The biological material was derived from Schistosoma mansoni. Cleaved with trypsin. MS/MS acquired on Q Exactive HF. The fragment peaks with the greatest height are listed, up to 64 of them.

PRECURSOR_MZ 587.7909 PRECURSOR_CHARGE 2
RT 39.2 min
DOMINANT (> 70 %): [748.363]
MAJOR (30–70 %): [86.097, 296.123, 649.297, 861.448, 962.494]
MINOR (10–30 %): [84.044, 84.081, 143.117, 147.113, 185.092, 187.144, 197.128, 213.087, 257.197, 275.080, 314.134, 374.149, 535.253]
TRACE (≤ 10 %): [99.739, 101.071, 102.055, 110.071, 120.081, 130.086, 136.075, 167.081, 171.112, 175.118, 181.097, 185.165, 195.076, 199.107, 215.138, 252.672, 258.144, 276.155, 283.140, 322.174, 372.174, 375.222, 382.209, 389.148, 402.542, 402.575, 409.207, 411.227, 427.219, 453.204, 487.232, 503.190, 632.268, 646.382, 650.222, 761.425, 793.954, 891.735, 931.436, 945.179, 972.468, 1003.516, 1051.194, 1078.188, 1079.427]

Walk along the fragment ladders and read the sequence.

From precursor m/z 587.7909 and charge 2+, the neutral mass comes to 1173.567 Da.

Starting from water plus a proton (19.018), the y series reads from the C-terminus:
y1 147.113: +128.095 = K
y2 276.155: +129.042 = E
y3 375.222: +99.067 = V
y4 535.253: +160.031 = C(+57.02)
y5 649.297: +114.044 = N
y6 748.363: +99.066 = V
y7 861.448: +113.085 = L/I
y8 962.494: +101.046 = T
Step from the last y ion to MH+: 212.08 = a gap that may be D + P (this step gives no order)

b series from the N-terminal end, starting value H+ (1.007):
b2 213.087: +212.080 = a gap that may be D + P (this step gives no order)
b3 314.134: +101.047 = T
b4 427.219: +113.085 = L/I

What the steps support is [gap 212.080]TLVNC[+57.0215]VEK; they leave the rest open. Each L may be isoleucine.

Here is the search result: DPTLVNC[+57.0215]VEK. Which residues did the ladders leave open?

DP accounts for the 212.080 gap (calc. 212.080).
Peptide mass: 1173.570 Da (calculated).

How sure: 0.99
Peak assignments:
* 147.11 = y(1)
* 276.16 = y(2)
* 375.22 = y(3)
* 535.25 = y(4)
* 649.30 = y(5)
* 748.36 = y(6)
* 861.45 = y(7)
* 962.49 = y(8)
* 213.09 = b(2)
* 314.13 = b(3)
* 427.22 = b(4)
* 130.09 = y(1)-NH3
* 258.14 = y(2)-H2O
* 632.27 = y(5)-NH3
* 195.08 = b(2)-H2O
* 296.12 = b(3)-H2O
* 409.21 = b(4)-H2O
* 185.09 = a(2)
* 171.11 = int. PT-CO
* 181.10 = int. PT-H2O
* 187.14 = int. TL-CO
* 197.13 = int. TL-H2O
* 199.11 = int. PT
* 215.14 = int. TL
* 275.08 = int. NC[+57.0215]
* 374.15 = int. VNC[+57.0215]
* 389.15 = int. C[+57.0215]VE
* 487.23 = int. LVNC[+57.0215]
* 503.19 = int. NC[+57.0215]VE
* 84.04 = imm. E-H2O
* 84.08 = imm. K-NH3
* 86.10 = imm. L/I
* 102.06 = imm. E